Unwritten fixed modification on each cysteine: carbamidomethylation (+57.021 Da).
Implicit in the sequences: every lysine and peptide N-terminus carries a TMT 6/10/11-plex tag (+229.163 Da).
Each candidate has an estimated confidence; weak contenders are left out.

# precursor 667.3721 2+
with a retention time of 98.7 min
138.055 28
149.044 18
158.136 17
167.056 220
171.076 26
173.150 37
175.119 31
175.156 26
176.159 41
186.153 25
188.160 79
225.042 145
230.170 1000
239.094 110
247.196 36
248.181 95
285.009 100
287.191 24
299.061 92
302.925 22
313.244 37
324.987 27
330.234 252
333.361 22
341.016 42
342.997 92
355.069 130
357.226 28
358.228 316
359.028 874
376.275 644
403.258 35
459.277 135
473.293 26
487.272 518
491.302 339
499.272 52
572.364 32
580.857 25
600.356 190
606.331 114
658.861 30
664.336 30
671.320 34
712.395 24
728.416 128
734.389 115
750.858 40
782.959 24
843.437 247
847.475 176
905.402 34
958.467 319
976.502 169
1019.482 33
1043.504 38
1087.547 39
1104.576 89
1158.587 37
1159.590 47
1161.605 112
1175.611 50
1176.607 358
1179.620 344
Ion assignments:
y1 +K: 376.275
y2 +D: 491.302
y3 +D: 606.331
y4 +Q: 734.389
y5 +L: 847.475
b1 +Q: 358.228
b2 +E: 487.272
b3 +L: 600.356
b4 +Q: 728.416
b5 +D: 843.437
b6 +D: 958.467
y2-H2O: 473.293
a1: 330.234
a2: 459.277
a3: 572.364
precursor-NH3²⁺: 658.861
whole tag: 230.170
Best candidate: QELQDDK
How sure: near certain
PTMs: only the fixed ones
Molecular formula: C51[13C]8H98N12[15N]2O20
Theoretical neutral mass: 1332.7291 Da
Mass error: +0.4 ppm
Share of listed intensity explained: 53%
Backbone bonds with an ion: 6 of 6
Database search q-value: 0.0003
Organism: Homo sapiens
Measured neutral mass: 1332.730 Da
Stretches of unproven order: none

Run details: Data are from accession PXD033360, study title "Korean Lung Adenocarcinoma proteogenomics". In terms of species, the sample is from Homo sapiens. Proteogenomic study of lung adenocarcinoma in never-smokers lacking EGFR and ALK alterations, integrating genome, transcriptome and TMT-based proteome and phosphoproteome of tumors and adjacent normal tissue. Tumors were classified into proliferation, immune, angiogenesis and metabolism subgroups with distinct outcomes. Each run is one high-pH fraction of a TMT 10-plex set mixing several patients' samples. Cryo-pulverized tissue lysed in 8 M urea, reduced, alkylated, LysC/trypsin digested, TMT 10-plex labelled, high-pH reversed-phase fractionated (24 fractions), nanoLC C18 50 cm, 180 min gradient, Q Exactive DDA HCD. Proteins were digested with trypsin. Spectra from Q Exactive, fragmentation method HCD.